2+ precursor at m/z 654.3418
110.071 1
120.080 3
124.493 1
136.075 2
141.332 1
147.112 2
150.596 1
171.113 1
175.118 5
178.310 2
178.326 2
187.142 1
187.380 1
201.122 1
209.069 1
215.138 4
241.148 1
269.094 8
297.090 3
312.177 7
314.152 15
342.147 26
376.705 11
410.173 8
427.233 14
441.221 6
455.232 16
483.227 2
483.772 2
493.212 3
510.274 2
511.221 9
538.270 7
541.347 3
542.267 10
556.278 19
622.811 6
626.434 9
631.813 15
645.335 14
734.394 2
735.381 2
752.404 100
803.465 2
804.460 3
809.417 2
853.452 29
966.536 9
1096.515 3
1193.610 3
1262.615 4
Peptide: C(nem)LLTPLTEHR 0.99
Mass error: -1.0 ppm; Share of listed intensity explained: 74%; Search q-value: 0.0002
Annotation: 752.404 y6, 853.452 y7, 342.147 b2, 556.278 b4, 455.232 b3, 314.152 a2, 645.335 parent-18^2+, 427.233 y7^2+, 376.705 y6^2+, 542.267 y4, 966.536 y8, 312.177 y2, 538.270 b4-18, 441.221 y3, 175.118 y1, 215.138 internal LT, 734.394 y6-18, 483.772 y8^2+, 735.381 y6-17, 110.071 immonium H, 187.142 internal LT-28

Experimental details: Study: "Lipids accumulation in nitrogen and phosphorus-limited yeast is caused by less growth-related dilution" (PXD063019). Species in the dataset: Yarrowia lipolytica and Rhodotorula toruloides. Sample details: strain: IFO0880; material: cells; method: label-free data-dependent acquisition, Orbitrap Fusion Lumos. The proteins had been digested by trypsin. The data were collected using HCD fragmentation.